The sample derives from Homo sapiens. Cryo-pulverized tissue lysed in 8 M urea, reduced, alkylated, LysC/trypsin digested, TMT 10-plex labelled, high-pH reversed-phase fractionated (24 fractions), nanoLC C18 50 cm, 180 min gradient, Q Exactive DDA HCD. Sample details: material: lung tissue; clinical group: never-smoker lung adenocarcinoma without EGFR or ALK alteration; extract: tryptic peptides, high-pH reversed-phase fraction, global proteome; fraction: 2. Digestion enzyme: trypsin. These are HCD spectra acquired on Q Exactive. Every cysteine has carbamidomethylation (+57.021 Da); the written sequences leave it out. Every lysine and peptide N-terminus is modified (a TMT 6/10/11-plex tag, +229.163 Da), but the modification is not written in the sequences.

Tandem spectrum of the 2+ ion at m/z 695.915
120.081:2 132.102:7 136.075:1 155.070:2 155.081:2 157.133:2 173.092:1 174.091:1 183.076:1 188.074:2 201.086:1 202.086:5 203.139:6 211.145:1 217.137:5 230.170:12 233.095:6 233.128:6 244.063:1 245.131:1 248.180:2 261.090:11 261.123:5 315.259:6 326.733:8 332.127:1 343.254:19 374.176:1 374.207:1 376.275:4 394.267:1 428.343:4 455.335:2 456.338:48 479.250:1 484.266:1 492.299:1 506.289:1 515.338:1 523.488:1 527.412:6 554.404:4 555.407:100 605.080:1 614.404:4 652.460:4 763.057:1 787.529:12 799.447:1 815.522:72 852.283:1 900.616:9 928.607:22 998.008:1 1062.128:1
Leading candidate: LLVPYLMEAI
Confidence: 99%
Mods: only the fixed ones; Molecular formula: C64[13C]4H112N11[15N]O16S; Monoisotopic mass: 1389.8145 Da; From protein: Hydroxyacyl-coenzyme A dehydrogenase, mitochondrial (HADH, Q16836); Observed mass: 1389.815 Da; Specificity: one end was not made by the enzyme; Stretches of unproven order: M7-E8
Peak identities: 132.102 is y1; 203.139 is y2; 343.254 is b1; 456.338 is b2; 555.407 is b3; 652.460 is b4; 815.522 is b5; 928.607 is b6; 315.259 is a1; 428.343 is a2; 527.412 is a3; 787.529 is a5; 900.616 is a6; 173.092 is int. EA-CO; 183.076 is int. EA-H2O; 201.086 is int. EA; 217.137 is int. LM-CO; 233.095 is int. ME-CO; 233.128 is int. PY-CO; 245.131 is int. LM; 261.090 is int. ME; 261.123 is int. PY; 332.127 is int. MEA; 374.176 is int. LME; 374.207 is int. PYL; 136.075 is immonium Y; 230.170 is tag ion